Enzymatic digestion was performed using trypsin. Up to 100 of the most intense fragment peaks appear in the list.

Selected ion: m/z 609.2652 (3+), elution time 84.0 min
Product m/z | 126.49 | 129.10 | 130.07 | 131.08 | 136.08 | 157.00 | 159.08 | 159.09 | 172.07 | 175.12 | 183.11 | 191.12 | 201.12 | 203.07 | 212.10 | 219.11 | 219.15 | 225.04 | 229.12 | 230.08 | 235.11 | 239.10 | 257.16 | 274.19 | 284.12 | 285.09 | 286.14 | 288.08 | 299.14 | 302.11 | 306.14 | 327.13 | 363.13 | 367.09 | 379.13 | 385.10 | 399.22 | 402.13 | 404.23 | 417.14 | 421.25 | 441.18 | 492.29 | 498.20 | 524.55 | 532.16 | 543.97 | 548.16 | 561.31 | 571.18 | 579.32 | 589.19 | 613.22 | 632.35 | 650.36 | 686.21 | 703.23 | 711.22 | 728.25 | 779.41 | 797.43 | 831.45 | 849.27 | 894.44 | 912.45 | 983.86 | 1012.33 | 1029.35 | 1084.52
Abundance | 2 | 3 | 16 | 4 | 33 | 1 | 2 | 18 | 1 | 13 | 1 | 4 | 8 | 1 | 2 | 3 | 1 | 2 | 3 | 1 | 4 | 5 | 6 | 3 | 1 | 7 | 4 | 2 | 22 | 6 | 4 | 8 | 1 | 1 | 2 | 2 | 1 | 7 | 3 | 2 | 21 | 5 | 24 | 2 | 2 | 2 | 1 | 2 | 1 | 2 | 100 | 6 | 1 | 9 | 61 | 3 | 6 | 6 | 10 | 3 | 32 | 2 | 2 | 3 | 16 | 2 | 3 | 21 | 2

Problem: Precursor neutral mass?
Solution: Using (m/z − 1.00728) × 3, the mass is 1824.774 Da.

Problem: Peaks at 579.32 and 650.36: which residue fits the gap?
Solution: The spacing of 71.04 matches alanine (A), whose residue mass is 71.04.

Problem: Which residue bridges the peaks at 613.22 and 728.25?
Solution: Measured gap 115.03 versus residue mass 115.03: a match to aspartate (D).

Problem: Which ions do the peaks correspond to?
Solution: 175.12 (y(1) +R) | 274.19 (y(2) +V) | 421.25 (y(3) +F) | 492.29 (y(4) +A) | 579.32 (y(5) +S) | 650.36 (y(6) +A) | 797.43 (y(7) +F) | 399.22 (y(7)++) | 912.45 (y(8) +D) | 327.13 (b(2) +YY) | 441.18 (b(3) +N) | 498.20 (b(4) +G) | 613.22 (b(5) +N[Deamidated]) | 728.25 (b(6) +D) | 1029.35 (b(8) +WD) | 257.16 (y(2)-NH3) | 404.23 (y(3)-NH3) | 561.31 (y(5)-H2O) | 632.35 (y(6)-H2O) | 779.41 (y(7)-H2O) | 894.44 (y(8)-H2O) | 711.22 (b(6)-NH3) | 1012.33 (b(8)-NH3) | 299.14 (a(2)) | 131.08 (AS-CO internal) | 159.08 (AS internal) | 172.07 (NG internal) | 191.12 (FA-CO internal) | 219.11 (FA internal) | 288.08 (GN[Deamidated]D internal) | 302.11 (DW internal) | 306.14 (FAS internal) | 402.13 (NGN[Deamidated]D internal) | 417.14 (N[Deamidated]DW internal) | 532.16 (N[Deamidated]DWD internal) | 136.08 (immonium Y) | 159.09 (immonium W)

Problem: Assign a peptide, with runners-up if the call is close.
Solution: YYNGN[Deamidated]DWDFASAFVR
Match probability: 85%
Next best: YYN[Deamidated]GNDWDFASAFVR (10%)
Same sequence; the site is what is uncertain.

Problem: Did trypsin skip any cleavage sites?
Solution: Missed cleavages: none.